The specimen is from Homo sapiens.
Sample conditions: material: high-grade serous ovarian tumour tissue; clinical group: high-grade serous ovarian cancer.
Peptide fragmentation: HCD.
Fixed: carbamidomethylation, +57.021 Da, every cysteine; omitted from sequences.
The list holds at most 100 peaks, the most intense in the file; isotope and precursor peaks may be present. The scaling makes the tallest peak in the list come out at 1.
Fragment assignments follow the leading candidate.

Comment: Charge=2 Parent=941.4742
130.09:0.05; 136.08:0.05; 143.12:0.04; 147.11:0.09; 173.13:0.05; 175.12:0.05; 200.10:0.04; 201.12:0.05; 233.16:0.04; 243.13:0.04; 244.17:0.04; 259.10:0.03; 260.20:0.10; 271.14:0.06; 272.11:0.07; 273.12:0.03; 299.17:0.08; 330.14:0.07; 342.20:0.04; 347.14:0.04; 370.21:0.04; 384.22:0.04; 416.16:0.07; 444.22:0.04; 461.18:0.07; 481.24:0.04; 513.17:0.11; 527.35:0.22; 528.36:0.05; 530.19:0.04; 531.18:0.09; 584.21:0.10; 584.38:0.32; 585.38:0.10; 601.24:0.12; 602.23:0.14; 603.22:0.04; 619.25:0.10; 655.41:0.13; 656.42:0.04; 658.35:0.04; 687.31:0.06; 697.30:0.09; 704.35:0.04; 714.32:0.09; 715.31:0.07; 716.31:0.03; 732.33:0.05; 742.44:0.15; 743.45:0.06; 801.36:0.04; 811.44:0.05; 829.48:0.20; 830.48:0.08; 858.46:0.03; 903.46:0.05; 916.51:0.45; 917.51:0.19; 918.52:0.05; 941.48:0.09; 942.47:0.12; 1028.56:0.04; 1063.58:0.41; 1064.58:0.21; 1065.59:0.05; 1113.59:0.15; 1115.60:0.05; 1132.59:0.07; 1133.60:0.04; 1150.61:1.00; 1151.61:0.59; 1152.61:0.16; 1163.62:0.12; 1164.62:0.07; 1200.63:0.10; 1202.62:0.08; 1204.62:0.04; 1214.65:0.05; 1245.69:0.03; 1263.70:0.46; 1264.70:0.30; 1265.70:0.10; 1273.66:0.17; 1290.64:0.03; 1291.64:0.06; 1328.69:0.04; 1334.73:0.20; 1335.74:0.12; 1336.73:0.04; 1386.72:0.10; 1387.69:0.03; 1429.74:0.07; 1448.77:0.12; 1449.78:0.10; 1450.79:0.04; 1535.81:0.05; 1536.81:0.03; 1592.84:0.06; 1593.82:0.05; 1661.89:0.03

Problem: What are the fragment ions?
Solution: 147.11: y1; 260.20: y2; 527.35: y5; 584.38: y6; 655.41: y7; 742.44: y8; 829.48: y9; 916.51: y10; 1063.58: y11; 1150.61: y12; 1263.70: y13; 1334.73: y14; 1448.77: y15; 1535.81: y16; 1592.84: y17; 347.14: b4; 619.25: b7; 732.33: b8; 130.09: y1-NH3; 1132.59: y12-H2O; 1245.69: y13-H2O; 272.11: b3-H2O; 416.16: b5-H2O; 531.18: b6-NH3; 601.24: b7-H2O; 602.23: b7-NH3; 714.32: b8-H2O; 715.31: b8-NH3; 801.36: b9-H2O; 941.48: p(2+); 173.13: internal LS-CO; 201.12: internal LS; 259.10: internal GSN; 273.12: internal SNA; 299.17: internal NAL; 330.14: internal GSNA; 528.36: y5 M+1; 585.38: y6 M+1; 716.31: b8-NH3 M+1; 743.45: y8 M+1; 830.48: y9 M+1; 917.51: y10 M+1; 918.52: y10 M+2; 1064.58: y11 M+1; 1065.59: y11 M+2; 1133.60: y12-H2O M+1; 1151.61: y12 M+1; 1152.61: y12 M+2; 1264.70: y13 M+1; 1265.70: y13 M+2; 1335.74: y14 M+1; 1449.78: y15 M+1; 1450.79: y15 M+2; 1536.81: y16 M+1

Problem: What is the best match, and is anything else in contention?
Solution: GTMGSNALSFSSSAGPGLLK
How sure: 99%
Competing matches: none in contention

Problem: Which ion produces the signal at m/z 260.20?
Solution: m/z 260.20 is assigned as y2, that is, the last 2 residues (LK), charge 1+.

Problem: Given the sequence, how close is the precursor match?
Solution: Theoretical m/z 941.4724; mass error +1.9 ppm.